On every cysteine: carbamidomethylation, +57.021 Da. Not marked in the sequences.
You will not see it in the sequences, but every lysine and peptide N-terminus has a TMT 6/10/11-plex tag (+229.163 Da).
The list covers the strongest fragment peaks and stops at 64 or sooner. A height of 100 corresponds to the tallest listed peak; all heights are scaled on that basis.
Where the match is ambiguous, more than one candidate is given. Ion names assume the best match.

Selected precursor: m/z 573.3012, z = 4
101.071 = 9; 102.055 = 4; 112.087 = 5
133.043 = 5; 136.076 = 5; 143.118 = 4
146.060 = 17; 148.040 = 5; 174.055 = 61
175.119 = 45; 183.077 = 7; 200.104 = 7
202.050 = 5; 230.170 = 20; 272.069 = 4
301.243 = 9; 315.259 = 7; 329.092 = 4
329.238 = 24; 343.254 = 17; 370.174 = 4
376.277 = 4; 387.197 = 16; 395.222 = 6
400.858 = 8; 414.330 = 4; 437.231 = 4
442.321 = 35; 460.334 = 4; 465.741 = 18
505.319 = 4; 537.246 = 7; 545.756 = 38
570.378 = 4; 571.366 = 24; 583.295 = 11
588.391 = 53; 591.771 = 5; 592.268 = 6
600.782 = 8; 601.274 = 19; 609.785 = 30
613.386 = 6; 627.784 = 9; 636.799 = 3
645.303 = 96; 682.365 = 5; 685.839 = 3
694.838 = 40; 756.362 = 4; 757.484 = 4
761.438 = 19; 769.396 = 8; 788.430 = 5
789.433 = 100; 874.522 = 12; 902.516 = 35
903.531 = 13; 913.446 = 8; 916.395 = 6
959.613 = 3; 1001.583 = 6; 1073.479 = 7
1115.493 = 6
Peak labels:
175.119  y1
387.197  y3
437.231  y8 2+
465.741  y9 2+
545.756  y10 2+
609.785  y11 2+
645.303  y12 2+
694.838  y13 2+
343.254  b1
442.321  b2
571.366  b3
789.433  b4
902.516  b5
1001.583  b6
370.174  y3-NH3
583.295  y5-NH3
682.365  y6-NH3
769.396  y7-NH3
913.446  y9-NH3
1073.479  y10-NH3
537.246  y10-NH3 2+
600.782  y11-H2O 2+
601.274  y11-NH3 2+
685.839  y13-H2O 2+
315.259  a1
414.330  a2
761.438  a4
874.522  a5
200.104  AQ internal
101.071  imm Q
102.055  imm E
112.087  imm R-NH3
133.043  imm C(cam)
230.170  tag ion
ID: LVEW(diox)IVAQCGSSVGRPDR
Confidence: fairly high, 90%
Calculated monoisotopic mass: 2289.1739 Da
Error: +0.8 ppm
Matched intensity: 69%
Bond coverage: 12 of 17
Source protein: Transgelin (TAGLN, P19966)
Protein positions: 30-47
Organism: Gallus gallus

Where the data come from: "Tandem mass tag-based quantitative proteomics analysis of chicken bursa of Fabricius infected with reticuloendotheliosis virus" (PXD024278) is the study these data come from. The sample under study is from Gallus gallus. Proteins were cut into peptides with trypsin. Fragmentation was carried out by HCD, with Q Exactive Plus as the instrument.